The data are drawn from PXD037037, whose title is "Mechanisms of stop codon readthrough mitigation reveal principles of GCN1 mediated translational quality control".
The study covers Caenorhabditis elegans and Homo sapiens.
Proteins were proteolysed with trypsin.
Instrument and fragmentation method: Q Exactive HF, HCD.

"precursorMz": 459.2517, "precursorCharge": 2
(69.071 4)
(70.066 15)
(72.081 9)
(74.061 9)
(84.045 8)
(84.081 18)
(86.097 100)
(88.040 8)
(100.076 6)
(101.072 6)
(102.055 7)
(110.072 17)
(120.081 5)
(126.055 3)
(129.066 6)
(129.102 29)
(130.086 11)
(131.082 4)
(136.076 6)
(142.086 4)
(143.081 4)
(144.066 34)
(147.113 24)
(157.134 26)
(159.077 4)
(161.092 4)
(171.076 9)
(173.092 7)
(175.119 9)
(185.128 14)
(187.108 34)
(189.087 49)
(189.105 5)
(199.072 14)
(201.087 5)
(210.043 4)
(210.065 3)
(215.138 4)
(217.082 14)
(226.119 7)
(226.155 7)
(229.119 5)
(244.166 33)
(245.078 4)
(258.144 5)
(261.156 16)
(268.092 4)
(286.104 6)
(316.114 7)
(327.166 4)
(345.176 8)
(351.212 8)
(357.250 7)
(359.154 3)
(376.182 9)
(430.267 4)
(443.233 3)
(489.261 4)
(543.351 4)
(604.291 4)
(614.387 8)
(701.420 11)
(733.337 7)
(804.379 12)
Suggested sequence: DTSAK[+58.0055]LPK - 0.75
Interpreted peaks: 70.066 is imm(P), 74.061 is imm(T), 84.081 is imm(K-NH3), 86.097 is imm(L/I), 88.040 is a1, 129.102 is y1-H2O, 130.086 is y1-NH3, 131.082 is int(SA-CO), 147.113 is y1, 159.077 is int(SA), 189.087 is a2, 199.072 is b2-H2O, 217.082 is b2, 226.155 is y2-H2O, 244.166 is y2, 258.144 is int(AK[+58.0055]), 286.104 is b3-H2O, 327.166 is int(SAK[+58.0055]-H2O), 345.176 is int(SAK[+58.0055]), 351.212 is y6^2, 357.250 is y3, 543.351 is y4, 614.387 is y5, 701.420 is y6